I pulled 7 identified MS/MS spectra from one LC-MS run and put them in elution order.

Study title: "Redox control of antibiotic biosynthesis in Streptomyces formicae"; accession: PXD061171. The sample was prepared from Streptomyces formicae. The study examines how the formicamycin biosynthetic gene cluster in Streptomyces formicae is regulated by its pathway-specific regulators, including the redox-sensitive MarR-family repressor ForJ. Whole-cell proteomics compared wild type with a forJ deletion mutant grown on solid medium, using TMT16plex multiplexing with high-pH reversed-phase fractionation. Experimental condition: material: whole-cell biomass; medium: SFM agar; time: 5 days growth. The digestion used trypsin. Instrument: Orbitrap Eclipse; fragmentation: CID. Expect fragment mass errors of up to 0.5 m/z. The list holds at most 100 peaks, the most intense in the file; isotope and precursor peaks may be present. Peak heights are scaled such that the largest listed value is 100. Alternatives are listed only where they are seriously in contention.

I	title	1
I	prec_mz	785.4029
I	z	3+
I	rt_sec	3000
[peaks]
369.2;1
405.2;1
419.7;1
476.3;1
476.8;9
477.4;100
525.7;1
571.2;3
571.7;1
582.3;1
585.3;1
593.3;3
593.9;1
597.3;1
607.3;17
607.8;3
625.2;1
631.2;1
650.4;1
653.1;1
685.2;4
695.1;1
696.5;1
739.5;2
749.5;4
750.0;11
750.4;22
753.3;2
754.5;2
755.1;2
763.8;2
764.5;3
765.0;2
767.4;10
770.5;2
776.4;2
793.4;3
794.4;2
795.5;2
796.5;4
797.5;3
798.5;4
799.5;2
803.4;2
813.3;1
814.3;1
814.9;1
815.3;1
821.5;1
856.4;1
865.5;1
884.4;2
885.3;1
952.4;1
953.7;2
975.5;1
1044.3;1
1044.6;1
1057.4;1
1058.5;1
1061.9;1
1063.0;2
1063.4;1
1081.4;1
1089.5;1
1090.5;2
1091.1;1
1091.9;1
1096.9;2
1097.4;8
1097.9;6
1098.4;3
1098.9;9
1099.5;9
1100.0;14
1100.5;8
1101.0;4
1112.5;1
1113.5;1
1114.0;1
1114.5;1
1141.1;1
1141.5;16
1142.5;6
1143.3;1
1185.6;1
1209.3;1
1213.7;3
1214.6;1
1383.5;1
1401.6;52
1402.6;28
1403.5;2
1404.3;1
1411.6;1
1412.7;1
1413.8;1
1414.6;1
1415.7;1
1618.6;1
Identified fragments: y10 (1141.5); y10^2 (571.2); y12 (1401.6); b3 (953.7); b3^2 (477.4); b5 (1213.7); b14^2 (1090.5); y7-NH3 (796.5); y13-H2O^2 (750.0); y5-H2O or b5^2 (607.3); y10 13C (1142.5); b5 13C (1214.6); y12 13C (1402.6)
Potential peptides:
1. [TMTpro]-K[TMTpro]TDPYPC[Carbamidomethyl]ASTGYTER, 0.90

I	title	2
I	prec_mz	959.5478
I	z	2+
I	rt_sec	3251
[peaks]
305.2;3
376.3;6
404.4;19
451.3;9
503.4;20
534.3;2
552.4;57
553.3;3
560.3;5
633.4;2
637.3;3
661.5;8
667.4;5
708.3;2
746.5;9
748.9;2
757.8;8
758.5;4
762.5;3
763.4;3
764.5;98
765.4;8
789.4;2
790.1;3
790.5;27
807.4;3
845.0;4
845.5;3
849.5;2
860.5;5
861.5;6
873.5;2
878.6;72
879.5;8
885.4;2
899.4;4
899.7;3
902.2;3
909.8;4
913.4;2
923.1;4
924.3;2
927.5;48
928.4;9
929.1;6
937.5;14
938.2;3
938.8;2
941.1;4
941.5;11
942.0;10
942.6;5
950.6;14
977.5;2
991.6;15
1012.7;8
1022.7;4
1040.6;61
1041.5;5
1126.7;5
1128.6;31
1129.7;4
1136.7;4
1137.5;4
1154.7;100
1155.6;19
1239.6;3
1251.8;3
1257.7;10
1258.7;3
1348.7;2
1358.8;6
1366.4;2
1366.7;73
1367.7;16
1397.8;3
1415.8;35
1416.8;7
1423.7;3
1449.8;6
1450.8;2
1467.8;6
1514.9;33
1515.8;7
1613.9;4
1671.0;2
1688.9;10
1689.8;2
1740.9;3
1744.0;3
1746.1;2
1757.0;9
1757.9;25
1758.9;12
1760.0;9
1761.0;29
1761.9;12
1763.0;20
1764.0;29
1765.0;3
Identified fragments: y1 (451.3); y2 (552.4); y3 (667.4); y4 (764.5); y5 (878.6); y6 (991.6); y7 (1128.6); y8 (1257.7); y9 (1358.8); y10 (1415.8); y11 (1514.9); b1 (404.4); b2 (503.4); b3 (560.3); b4 (661.5); b5 (790.5); b6 (927.5); b7 (1040.6); b8 (1154.7); b9 (1251.8); b10 (1366.7); b11 (1467.8); y2-H2O (534.3); y4-H2O (746.5); y5-H2O (860.5); y5-NH3 (861.5); y8-H2O (1239.6); y10-H2O (1397.8); b7-H2O (1022.7); b8-H2O (1136.7); b10-H2O (1348.7); b11-H2O (1449.8); a1 (376.3); a4 (633.4); a5 (762.5); a7 (1012.7); a8 (1126.7); precursor-H2O^2 (950.6); y2 13C (553.3); y4 13C (765.4); y5 13C (879.5); b6 13C (928.4); b7 13C (1041.5); y7 13C (1129.7); b8 13C (1155.6); y8 13C (1258.7); b10 13C (1367.7); y10 13C (1416.8); y11 13C (1515.8)
Potential peptides:
1. [TMTpro]-VVGTEHINPDTK[TMTpro], 0.99

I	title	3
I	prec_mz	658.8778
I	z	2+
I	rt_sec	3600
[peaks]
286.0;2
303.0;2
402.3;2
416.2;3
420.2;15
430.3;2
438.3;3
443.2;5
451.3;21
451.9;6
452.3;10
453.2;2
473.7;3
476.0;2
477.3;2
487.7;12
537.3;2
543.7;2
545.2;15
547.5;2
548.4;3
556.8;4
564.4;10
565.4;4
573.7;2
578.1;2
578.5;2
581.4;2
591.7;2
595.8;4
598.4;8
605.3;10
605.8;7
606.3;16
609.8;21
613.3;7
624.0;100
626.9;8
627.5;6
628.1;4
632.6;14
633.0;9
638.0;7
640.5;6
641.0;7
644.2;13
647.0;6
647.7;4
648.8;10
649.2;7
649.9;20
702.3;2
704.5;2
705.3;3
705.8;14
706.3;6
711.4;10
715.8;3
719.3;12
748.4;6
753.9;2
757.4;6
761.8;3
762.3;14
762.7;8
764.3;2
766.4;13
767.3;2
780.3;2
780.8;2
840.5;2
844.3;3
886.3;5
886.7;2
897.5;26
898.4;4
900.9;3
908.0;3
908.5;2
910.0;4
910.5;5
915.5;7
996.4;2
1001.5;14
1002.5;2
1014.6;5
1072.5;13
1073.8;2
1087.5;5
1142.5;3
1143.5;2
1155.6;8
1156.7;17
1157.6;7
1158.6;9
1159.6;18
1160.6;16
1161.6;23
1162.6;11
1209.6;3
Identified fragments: y3 (303.0); y6 (598.4); y7 (711.4); y9 (897.5); b1 (420.2); b2 (477.3); b3 (606.3); b4 (719.3); b6 (915.5); b7 (1014.6); b9 (1142.5); precursor-H2O^2 (649.9); y9 13C (898.4); b9 13C (1143.5)
Potential peptides:
1. [TMTpro]-DGEIPVVGAR, 0.90

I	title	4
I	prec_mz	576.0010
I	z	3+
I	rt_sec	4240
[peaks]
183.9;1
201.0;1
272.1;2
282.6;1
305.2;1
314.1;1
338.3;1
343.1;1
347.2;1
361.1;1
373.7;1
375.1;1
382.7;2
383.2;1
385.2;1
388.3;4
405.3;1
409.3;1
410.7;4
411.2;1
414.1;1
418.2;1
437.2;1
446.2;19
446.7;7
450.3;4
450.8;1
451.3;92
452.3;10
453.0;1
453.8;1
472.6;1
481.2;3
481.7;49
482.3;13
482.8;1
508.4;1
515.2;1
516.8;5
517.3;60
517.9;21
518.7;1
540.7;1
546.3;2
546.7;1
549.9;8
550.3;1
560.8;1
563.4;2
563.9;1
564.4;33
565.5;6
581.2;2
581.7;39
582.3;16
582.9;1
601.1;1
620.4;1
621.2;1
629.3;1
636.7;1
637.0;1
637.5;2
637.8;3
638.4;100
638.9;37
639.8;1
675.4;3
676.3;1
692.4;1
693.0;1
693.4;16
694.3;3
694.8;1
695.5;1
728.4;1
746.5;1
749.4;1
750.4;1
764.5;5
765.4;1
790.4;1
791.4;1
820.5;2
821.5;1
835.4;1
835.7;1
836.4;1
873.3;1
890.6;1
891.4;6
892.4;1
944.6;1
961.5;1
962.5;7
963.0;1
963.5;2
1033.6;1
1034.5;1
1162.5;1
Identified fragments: y1 (451.3); y2 (564.4); y3 (693.4); y4 (764.5); b5 (820.5); b5^2 (410.7); b6 (891.4); b6^2 (446.2); b7 (962.5); b7^2 (481.7); b8^2 (517.3); b9^2 (581.7); b10^2 (638.4); y3-H2O (675.4); y1 13C (452.3); y2 13C (565.5); y3-H2O 13C (676.3); y3 13C (694.3); y4 13C (765.4); b5 13C (821.5); b6 13C (892.4)
Potential peptides:
1. [TMTpro]-SEVEAAAAELK[TMTpro], 0.99

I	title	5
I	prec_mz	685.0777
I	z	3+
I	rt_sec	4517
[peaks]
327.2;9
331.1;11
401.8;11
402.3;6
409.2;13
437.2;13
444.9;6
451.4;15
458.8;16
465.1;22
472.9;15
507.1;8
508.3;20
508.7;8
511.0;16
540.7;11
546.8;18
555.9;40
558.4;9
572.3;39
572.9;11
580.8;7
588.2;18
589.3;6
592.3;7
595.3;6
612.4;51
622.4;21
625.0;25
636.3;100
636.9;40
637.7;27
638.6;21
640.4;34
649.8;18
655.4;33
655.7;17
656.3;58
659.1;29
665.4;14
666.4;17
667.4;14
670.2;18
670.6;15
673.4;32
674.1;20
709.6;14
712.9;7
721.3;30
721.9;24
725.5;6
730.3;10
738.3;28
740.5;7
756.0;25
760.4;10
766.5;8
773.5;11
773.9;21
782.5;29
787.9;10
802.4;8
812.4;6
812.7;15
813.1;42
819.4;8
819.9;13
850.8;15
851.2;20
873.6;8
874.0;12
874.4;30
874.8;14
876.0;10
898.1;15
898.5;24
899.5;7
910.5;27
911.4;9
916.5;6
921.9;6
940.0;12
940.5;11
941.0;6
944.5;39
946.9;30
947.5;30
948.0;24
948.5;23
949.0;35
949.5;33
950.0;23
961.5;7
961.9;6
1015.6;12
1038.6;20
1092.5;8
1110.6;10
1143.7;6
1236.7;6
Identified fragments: y5 (612.4); y7 (782.5); y8 (910.5); y9 (1038.6); y11 (1236.7); y13^2 (740.5); b4^2 (409.2); b5 (916.5); b5^2 (458.8); b6 (1015.6); b6^2 (508.3); b7 (1143.7); b7^2 (572.3); b8^2 (636.3); b10^2 (721.3); b12^2 (819.4); b14^2 (940.0); y5-NH3 (595.3); y6-H2O (665.4); y6-NH3 (666.4); b5-H2O (898.5); y8 13C (911.4)
Potential peptides:
1. [TMTpro]-RLNEVVQQVAPVLQR, 0.99

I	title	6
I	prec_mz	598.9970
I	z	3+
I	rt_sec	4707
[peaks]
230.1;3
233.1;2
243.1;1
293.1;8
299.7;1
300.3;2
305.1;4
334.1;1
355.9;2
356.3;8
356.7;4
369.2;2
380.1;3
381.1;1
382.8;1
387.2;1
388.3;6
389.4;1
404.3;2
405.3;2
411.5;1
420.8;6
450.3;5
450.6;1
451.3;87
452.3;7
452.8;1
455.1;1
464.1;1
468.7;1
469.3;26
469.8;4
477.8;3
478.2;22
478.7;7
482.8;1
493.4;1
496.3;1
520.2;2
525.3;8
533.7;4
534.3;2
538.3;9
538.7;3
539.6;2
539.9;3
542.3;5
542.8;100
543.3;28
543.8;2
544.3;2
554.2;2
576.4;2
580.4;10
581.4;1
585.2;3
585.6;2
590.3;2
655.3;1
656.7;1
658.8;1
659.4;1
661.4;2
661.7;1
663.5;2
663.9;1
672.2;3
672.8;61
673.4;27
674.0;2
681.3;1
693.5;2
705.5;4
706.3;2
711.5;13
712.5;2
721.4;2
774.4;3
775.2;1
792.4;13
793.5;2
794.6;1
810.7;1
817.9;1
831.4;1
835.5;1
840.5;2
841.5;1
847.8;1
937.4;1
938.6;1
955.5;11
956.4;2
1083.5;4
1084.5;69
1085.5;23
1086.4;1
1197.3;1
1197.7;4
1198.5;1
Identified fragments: y1 (451.3); y3 (711.5); y3^2 (356.3); y4 (840.5); y4^2 (420.8); b1 (404.3); b3 (576.4); b4 (705.5); b5 (792.4); b6 (955.5); b6^2 (478.2); b7 (1084.5); b7^2 (542.8); b8 (1197.7); b9^2 (672.8); y2-H2O (580.4); y3-H2O (693.5); b5-H2O (774.4); b6-H2O^2 (469.3); b7-H2O^2 (533.7); b8-H2O^2 (590.3); y1 13C (452.3); y2-H2O 13C (581.4); b4 13C (706.3); y3 13C (712.5); b5-H2O 13C (775.2); b5 13C (793.5); y4 13C (841.5); b6 13C (956.4); b7 13C (1085.5); b8 13C (1198.5)
Potential peptides:
1. [TMTpro]-VGDESYEIFK[TMTpro], 0.99

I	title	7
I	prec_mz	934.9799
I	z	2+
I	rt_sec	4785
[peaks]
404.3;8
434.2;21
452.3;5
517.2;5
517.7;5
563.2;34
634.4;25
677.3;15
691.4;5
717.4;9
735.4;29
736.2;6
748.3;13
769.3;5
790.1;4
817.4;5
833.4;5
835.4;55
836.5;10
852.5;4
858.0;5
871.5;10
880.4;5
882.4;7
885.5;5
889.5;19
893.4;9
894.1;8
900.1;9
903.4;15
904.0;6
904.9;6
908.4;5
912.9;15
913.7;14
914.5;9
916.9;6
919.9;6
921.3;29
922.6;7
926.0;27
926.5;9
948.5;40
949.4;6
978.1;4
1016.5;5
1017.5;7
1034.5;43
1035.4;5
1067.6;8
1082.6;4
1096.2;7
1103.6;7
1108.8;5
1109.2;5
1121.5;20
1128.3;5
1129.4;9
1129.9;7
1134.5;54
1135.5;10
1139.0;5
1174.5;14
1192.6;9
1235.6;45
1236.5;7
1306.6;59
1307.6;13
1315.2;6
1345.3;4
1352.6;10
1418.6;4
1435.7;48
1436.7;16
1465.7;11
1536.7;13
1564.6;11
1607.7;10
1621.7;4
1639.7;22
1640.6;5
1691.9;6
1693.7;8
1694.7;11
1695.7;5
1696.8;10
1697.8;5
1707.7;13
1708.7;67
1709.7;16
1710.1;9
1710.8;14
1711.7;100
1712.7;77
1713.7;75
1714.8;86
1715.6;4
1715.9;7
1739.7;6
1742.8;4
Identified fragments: y4 (404.3); y5 (517.2); y6 (677.3); y7 (748.3); y8 (835.4); y9 (948.5); y10 (1134.5); y11 (1235.6); y12 (1306.6); y13 (1435.7); b1 (434.2); b2 (563.2); b3 (634.4); b4 (735.4); b5 (921.3); b6 (1034.5); b7 (1121.5); b8 (1192.6); b9 (1352.6); b10 (1465.7); b11 (1536.7); b12 (1607.7); b13 (1694.7); y8-H2O (817.4); y13-NH3 (1418.6); b4-H2O (717.4); b5-H2O (903.4); b6-H2O (1016.5); b6-NH3 (1017.5); b7-H2O (1103.6); b8-H2O (1174.5); a5 (893.4); precursor-H2O^2 (926.0); b4 13C (736.2); y8 13C (836.5); y9 13C (949.4); b6 13C (1035.4); y10 13C (1135.5); y11 13C (1236.5); y12 13C (1307.6); y13 13C (1436.7); b13 13C (1695.7)
Potential peptides:
1. [TMTpro]-EEATWLSAC[Carbamidomethyl]LAASR, 0.99